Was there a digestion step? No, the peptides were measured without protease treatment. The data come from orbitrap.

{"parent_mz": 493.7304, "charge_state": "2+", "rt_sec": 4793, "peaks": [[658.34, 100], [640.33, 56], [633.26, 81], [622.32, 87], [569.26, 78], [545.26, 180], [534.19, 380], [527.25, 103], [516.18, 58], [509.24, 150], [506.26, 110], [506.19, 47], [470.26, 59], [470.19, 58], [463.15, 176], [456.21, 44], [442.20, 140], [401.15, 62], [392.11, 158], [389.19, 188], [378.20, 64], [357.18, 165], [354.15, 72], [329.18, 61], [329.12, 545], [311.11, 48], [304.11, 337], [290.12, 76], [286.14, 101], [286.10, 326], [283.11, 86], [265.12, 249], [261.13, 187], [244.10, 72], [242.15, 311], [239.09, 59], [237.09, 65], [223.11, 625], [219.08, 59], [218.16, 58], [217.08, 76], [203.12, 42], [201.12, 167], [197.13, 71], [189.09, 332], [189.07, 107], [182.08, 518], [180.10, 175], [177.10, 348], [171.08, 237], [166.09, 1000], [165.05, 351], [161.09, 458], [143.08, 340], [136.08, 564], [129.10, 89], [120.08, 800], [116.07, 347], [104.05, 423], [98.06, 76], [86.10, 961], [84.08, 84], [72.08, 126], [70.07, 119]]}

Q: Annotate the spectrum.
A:
* 182.08 = y1 +Y
* 329.12 = y2 +M[Oxidation]
* 442.20 = y3 +L
* 189.09 = b2 +ST
* 304.11 = b3 +D
* 545.26 = b6 +IGA
* 658.34 = b7 +L
* 265.12 = y2-CH4SO
* 311.11 = y2-H2O
* 378.20 = y3-CH4SO
* 506.26 = y5-CH4SO
* 171.08 = b2-H2O
* 286.10 = b3-H2O
* 456.21 = b5-H2O
* 527.25 = b6-H2O
* 640.33 = b7-H2O
* 161.09 = a2
* 242.15 = int(IGA)
* 286.14 = int(DIG)
* 357.18 = int(DIGA)
* 389.19 = int(GALM[Oxidation])
* 86.10 = imm. L/I
* 104.05 = imm. M
* 136.08 = imm. Y

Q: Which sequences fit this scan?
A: STDIGALM[Oxidation]Y (secure)
Probable second peptide in the scan: DEM[Oxidation]AAVMGF [z=2] - y1 166.09, y2 223.11, y3 354.15, b3 392.11, b4 463.15, b5 534.19, b6 633.26